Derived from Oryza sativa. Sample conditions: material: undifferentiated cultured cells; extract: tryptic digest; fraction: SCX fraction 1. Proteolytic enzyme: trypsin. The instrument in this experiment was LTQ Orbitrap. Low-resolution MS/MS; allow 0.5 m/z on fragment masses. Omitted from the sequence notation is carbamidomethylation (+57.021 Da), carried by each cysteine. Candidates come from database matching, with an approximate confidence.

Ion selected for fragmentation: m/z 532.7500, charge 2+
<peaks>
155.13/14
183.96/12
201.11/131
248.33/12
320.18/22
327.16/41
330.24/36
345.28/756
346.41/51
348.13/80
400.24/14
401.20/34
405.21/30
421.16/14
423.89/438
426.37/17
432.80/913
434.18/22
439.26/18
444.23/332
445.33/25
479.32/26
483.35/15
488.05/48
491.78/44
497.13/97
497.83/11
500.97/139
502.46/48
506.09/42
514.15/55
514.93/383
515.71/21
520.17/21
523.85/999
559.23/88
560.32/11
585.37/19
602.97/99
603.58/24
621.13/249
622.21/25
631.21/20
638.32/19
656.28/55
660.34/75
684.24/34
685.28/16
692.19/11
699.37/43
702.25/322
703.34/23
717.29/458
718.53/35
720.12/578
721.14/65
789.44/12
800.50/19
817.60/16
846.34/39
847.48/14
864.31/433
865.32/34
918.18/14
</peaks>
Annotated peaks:
345.28 y3 +PTK
444.23 y4 +V
559.23 y5 +D
660.34 y6 +T
717.29 y7 +G
864.31 y8 +M[Oxidation]
432.80 y8 2+
497.13 y9 2+ +E
201.11 b2 +AE
348.13 b3 +M[Oxidation]
405.21 b4 +G
506.09 b5 +T
621.13 b6 +D
720.12 b7 +V
327.16 y3-H2O
699.37 y7-H2O
846.34 y8-H2O
488.05 b5-H2O
702.25 b7-H2O
320.18 a3
523.85 precursor-H2O 2+
445.33 y4 isotope
560.32 y5 isotope
622.21 b6 isotope
703.34 b7-H2O isotope
721.14 b7 isotope
847.48 y8-H2O isotope
865.32 y8 isotope
Candidates:
* AEM[Oxidation]GTDVPTK (0.99)
Formula: C43H73N11O18S
Calculated mass: 1063.4856 Da
Intensity explained: 76%
Backbone bonds with an ion: 7 of 9
Observed mass: 1063.485 Da
Residues the ladder does not order: P8-K10